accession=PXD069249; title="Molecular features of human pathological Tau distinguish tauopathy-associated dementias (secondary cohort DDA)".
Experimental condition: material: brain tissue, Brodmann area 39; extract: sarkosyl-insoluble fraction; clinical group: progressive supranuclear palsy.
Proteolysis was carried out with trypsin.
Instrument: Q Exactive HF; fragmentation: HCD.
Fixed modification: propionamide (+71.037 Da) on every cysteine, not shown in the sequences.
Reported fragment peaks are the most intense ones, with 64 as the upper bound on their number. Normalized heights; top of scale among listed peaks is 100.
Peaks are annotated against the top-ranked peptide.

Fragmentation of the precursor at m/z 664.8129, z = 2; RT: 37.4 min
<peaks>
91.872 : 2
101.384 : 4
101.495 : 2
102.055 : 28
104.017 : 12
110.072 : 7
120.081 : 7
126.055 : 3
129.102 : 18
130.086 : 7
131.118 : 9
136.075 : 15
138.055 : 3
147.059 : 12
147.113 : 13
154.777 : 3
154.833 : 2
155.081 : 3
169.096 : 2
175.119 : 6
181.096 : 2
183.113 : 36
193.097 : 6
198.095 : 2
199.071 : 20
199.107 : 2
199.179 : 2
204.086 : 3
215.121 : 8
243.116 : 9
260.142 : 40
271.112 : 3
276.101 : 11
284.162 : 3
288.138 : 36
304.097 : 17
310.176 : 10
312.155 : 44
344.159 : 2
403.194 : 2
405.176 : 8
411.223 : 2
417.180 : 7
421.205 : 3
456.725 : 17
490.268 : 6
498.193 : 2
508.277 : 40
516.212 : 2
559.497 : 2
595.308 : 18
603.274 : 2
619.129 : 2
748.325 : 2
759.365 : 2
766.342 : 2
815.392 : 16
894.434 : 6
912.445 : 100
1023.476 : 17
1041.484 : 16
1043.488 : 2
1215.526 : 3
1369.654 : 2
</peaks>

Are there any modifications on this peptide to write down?
Modifications to report: none.

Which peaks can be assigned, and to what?
147.113 is y1+ +K; 310.176 is y2+ +Y; 411.223 is y3+ +T; 508.277 is y4+ +P; 595.308 is y5+ +S; 815.392 is y7+ +GY; 912.445 is y8+ +P; 456.725 is y8++; 1041.484 is y9+ +E; 1215.526 is y10+ +C; 288.138 is b2+ +IC; 417.180 is b3+ +E; 129.102 is y1-H2O+; 130.086 is y1-NH3+; 490.268 is y4-H2O+; 894.434 is y8-H2O+; 1023.476 is y9-H2O+; 260.142 is a2+; 155.081 is int. PG; 181.096 is int. PT-H2O; 199.107 is int. PT; 276.101 is int. CE-CO; 304.097 is int. CE; 405.176 is int. PGYS; 603.274 is int. PGYSPT; 102.055 is immonium E; 136.075 is immonium Y

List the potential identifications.
ICEPGYSPTYK 0.99

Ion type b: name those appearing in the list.
b2 and b3.